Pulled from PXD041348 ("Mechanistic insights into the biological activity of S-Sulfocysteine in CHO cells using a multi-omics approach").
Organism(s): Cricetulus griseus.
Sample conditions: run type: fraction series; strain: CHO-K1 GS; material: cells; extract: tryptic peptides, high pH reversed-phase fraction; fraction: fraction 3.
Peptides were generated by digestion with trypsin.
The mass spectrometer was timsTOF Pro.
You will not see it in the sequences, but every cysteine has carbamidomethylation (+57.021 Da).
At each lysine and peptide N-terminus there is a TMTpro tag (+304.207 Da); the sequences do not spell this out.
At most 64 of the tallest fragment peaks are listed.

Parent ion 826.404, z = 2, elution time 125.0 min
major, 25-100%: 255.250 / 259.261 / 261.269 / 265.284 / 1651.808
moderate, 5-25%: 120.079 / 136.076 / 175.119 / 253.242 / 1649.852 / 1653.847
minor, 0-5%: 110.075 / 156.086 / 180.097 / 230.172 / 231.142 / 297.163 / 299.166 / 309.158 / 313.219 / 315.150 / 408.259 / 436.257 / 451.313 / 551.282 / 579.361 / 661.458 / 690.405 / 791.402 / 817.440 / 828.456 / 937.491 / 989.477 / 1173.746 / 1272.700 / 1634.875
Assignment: MDFYGAYLPDR
Confidence: fairly high
Other contenders: -
Modifications: only the fixed ones
Formula: C70[13C]7H111N15[15N]2O21S
Theoretical neutral mass: 1650.8037 Da
Explained intensity: 41%
Backbone bonds with an ion: 5 of 10
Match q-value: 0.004
Source protein: Calcium-binding and coiled-coil domain-containing protein 2 (Calcoco2, G3HJN1)
Location: 347-357
Protein's organism: Cricetulus griseus
Measured neutral mass: 1650.793 Da
Assignments: 120.08 [immonium F], 136.08 [immonium Y], 175.12 [y1], 408.26 [a1], 436.26 [b1], 551.28 [b2], 791.40 [y7], 989.48 [b6], 1651.81 [prec]